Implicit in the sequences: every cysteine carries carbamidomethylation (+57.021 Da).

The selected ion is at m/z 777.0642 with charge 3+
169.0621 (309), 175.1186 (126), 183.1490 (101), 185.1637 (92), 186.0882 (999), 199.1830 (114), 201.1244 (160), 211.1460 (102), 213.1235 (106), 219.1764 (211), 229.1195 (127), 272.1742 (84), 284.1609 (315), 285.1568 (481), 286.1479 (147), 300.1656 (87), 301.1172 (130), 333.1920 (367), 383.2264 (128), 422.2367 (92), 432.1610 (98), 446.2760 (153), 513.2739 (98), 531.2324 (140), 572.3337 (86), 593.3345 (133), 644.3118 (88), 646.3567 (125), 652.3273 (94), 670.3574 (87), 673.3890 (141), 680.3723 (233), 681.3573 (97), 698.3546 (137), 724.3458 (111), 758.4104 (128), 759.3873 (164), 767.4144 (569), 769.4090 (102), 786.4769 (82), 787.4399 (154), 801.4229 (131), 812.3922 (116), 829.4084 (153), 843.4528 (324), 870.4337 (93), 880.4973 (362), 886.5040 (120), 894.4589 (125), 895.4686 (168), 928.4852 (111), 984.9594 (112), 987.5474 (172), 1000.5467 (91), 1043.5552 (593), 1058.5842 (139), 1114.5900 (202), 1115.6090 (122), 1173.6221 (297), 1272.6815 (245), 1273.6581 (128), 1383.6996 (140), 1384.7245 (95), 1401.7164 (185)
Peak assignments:
333.1920  y2
446.2760  y3
593.3345  y4
680.3723  y5
767.4144  y6
880.4973  y7
1043.5552  y8
1114.5900  y9
1272.6815  y11
1401.7164  y12
186.0882  b2
285.1568  b3
513.2739  b5
698.3546  b7
1383.6996  y12-H2O
169.0621  b2-NH3
670.3574  a7
201.1244  internal LS
229.1195  internal ID
301.1172  internal DAN
Rank 1: GQVIDANMVEGTAYLSSFLWK
Chance of being right: 99%
Mods: none; Molecular formula: C106H161N25O32S; Monoisotopic mass: 2328.1460 Da; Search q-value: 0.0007; Protein's organism: Homo sapiens; Precursor neutral mass: 2328.171 Da; Order not shown by the fragments: G1-Q2, I4-D5, A6-N7, M8-V9, G11-T12, W20-K21

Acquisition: Sample species: Homo sapiens. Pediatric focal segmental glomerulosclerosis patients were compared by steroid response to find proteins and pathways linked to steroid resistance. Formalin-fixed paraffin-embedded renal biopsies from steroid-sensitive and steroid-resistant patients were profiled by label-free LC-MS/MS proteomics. The sample: material: kidney biopsy, formalin-fixed paraffin-embedded; clinical group: focal segmental glomerulosclerosis (children). Digestion of the proteins employed trypsin. MS2 spectra: HCD, acquired on Q Exactive HF.